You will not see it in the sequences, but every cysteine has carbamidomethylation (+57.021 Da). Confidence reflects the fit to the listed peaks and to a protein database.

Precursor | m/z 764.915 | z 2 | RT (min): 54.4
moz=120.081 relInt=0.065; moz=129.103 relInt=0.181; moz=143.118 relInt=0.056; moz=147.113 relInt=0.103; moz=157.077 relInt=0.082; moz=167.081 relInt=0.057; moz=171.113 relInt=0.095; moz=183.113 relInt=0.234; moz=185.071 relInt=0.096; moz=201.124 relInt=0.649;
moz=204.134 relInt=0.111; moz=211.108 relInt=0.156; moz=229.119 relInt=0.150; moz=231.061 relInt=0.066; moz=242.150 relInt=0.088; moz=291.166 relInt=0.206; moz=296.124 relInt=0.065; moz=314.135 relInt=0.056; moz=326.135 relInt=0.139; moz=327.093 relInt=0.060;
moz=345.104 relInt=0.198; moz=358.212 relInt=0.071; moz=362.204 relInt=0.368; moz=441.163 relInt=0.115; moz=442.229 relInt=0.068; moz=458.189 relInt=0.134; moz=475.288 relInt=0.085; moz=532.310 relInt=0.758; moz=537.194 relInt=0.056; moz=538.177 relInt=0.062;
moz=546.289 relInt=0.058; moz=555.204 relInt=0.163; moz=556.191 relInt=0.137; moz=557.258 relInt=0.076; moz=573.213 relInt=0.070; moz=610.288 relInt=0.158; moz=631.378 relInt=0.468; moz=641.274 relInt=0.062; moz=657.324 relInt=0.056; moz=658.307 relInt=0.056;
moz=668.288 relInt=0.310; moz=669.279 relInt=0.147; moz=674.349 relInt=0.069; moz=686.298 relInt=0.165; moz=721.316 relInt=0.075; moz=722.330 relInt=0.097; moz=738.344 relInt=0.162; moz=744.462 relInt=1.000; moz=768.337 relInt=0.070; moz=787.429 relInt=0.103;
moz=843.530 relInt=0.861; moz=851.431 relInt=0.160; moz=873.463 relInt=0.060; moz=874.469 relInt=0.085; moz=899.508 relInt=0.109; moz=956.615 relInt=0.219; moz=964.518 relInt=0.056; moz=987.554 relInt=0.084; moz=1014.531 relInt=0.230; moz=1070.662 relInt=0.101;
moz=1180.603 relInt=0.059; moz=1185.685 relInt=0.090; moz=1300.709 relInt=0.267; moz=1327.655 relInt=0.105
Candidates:
1. EVDDNLVLVGLAGSK - high, 99%
PTMs: none
Elemental formula: C66H113N17O24
Monoisotopic mass: 1527.8144 Da
Explained intensity: 73%
Precursor neutral mass: 1527.815 Da
Order taken from the database: E1-V2, G13-S14
Annotation: y1-H2O (129.103); internal-GL-CO (143.118); y1 (147.113); internal-GL (171.113); a2 (201.124); b2-H2O (211.108); b2 (229.119); internal-DD (231.061); internal-GLA (242.150); y3 (291.166); b3-H2O (326.135); internal-DDN (345.104); y4 (362.204); b4-H2O (441.163); internal-DNLV (442.229); internal-DDNL (458.189); y5 (475.288); y6 (532.310); b5-H2O (555.204); b5-NH3 (556.191); b5 (573.213); y7 (631.378); a6 (658.307); b6-H2O (668.288); b6-NH3 (669.279); b6 (686.298); y8 (744.462); b7-NH3 (768.337); y9 (843.530); y10 (956.615); y11 (1070.662); y12 (1185.685); y13 (1300.709)
Probably co-isolated: KMILDQGIDPSELLQTM[+15.9949]SAGK (3+, m/z 764.39): y2 (204.134); y6 (610.288); y7 (738.344); y8 (851.431); b8 (899.508); y9 (964.518); b9 (1014.531); y11 (1180.603); b12 (1327.655)

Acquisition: Sample organism: Photorhabdus laumondii. The enzyme used for digestion was trypsin. The measurements were made on Q Exactive.